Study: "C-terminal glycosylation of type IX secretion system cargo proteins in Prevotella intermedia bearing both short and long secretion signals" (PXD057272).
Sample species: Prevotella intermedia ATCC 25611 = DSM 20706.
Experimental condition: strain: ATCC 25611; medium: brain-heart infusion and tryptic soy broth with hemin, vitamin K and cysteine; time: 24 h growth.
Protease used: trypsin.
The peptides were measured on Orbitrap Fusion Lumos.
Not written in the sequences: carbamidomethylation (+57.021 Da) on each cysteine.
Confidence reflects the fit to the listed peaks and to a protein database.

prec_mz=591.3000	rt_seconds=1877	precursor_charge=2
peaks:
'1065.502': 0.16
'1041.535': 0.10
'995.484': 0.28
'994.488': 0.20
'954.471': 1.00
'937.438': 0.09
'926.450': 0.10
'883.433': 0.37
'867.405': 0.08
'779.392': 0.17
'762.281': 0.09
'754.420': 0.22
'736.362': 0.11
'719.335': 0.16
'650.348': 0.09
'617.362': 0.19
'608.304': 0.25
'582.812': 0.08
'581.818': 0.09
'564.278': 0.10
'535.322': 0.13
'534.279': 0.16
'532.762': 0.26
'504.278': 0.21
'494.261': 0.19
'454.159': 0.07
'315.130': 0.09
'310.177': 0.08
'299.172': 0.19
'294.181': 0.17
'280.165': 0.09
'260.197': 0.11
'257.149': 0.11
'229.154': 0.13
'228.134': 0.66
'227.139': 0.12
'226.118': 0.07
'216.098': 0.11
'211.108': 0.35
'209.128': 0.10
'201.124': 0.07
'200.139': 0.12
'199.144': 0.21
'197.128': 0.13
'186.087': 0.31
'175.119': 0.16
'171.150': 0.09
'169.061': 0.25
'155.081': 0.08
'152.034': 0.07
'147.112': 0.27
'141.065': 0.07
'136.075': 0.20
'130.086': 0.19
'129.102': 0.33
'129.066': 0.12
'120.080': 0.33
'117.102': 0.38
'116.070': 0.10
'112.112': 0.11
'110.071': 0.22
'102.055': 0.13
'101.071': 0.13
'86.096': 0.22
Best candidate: VQAFQNGE[Methyl]FK
Est. probability: 90%
Calculated monoisotopic mass: 1180.5877 Da
Matched intensity: 47%
Bonds covered: 7 of 9
Protein match: Alkyl hydroperoxide reductase C (ahpC, A0A0H5B3W0)
Species: Prevotella intermedia
Measured neutral mass: 1180.585 Da
Stretches of unproven order: V1-Q2, G7-E8
Ion assignments:
* 101.071 = immonium Q
* 120.080 = immonium F
* 129.102 = y1-H2O
* 130.086 = y1-NH3
* 147.112 = y1
* 200.139 = a2
* 211.108 = b2-NH3
* 228.134 = b2
* 294.181 = y2
* 299.172 = b3
* 315.130 = int NGE[Methyl]
* 494.261 = y4
* 532.762 = y9-H2O++
* 608.304 = y5
* 719.335 = y6-NH3
* 736.362 = y6
* 883.433 = y7
* 937.438 = y8-NH3
* 954.471 = y8
* 1065.502 = y9-NH3